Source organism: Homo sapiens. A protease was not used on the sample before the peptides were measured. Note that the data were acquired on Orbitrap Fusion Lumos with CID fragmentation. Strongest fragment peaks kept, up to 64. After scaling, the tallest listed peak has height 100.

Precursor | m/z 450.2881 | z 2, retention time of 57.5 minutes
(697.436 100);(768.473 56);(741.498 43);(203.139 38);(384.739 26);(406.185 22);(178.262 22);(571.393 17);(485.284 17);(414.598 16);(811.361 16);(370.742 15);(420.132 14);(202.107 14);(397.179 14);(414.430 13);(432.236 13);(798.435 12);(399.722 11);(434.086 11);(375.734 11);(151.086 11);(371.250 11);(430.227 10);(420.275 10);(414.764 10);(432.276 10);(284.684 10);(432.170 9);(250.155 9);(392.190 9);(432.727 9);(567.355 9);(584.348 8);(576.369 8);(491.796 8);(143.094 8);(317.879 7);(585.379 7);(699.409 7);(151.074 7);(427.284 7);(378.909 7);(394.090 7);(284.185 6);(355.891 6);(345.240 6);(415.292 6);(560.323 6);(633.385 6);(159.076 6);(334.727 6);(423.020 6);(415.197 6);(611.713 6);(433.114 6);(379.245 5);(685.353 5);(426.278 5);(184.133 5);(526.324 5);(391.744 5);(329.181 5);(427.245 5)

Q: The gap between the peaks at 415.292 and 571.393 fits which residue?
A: The spacing comes out at 156.101. That corresponds to arginine (R), residue mass 156.101.

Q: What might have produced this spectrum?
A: {"SAGLRVLAL": 0.99}

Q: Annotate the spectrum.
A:
mz,ion
203.14,y2 +AL
415.29,y4 +VL
571.39,y5 +R
741.50,y7 +GL
371.25,y7²⁺
159.08,b2 +SA
329.18,b4 +GL
485.28,b5 +R
584.35,b6 +V
697.44,b7 +L
768.47,b8 +A
384.74,b8²⁺
375.73,b8-H2O²⁺

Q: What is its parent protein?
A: Calcium-transporting ATPase type 2C member 1 (ATP2C1, P98194), residues 519 to 527.

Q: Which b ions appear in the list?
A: b2, b4, b5, b6, b7 and b8.

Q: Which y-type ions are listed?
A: y2, y4, y5 and y7.